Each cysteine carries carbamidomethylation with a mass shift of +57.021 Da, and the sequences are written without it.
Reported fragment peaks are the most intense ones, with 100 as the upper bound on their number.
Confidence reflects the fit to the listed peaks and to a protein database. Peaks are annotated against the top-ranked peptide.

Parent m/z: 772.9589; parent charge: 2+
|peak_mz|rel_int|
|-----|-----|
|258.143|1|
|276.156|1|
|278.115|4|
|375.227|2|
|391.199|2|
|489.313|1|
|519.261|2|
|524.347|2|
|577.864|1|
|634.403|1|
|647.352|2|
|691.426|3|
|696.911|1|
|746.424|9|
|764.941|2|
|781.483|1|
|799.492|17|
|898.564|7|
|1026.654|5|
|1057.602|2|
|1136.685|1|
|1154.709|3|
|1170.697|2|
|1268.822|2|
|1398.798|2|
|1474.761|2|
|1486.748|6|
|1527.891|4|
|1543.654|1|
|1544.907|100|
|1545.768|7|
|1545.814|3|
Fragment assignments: 276.156 -> y2+; 375.227 -> y3+; 799.492 -> y7+; 898.564 -> y8+; 1026.654 -> y9+; 1154.709 -> y10+; 577.864 -> y10++; 634.403 -> y11++; 691.426 -> y12++; 278.115 -> b2+; 391.199 -> b3+; 519.261 -> b4+; 647.352 -> b5+; 746.424 -> b6+; 1057.602 -> b9+; 1170.697 -> b10+; 1398.798 -> b12+; 258.143 -> y2-H2O+; 781.483 -> y7-H2O+; 1136.685 -> y10-H2O+; 1544.907 -> precursor+; 524.347 -> PTIIV internal
Plausible peptides:
- YNIQKVPTIIVEK | confident, 99%
Chemical formula: C72H121N17O20; Theoretical neutral mass: 1543.8974 Da; Mass error: +3.8 ppm; Matched intensity: 86%; Bonds covered: 10 of 12; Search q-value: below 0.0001; Precursor neutral mass: 1543.903 Da; Stretches of unproven order: P7-I9

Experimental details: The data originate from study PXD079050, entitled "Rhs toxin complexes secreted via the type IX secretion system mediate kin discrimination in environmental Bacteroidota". This one is from Chryseobacterium nematophagum. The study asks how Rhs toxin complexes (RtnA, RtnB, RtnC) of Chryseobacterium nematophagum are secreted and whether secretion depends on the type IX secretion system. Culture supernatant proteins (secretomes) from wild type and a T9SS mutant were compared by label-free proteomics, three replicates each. The digesting enzyme was trypsin. The peptides were measured on timsTOF HT.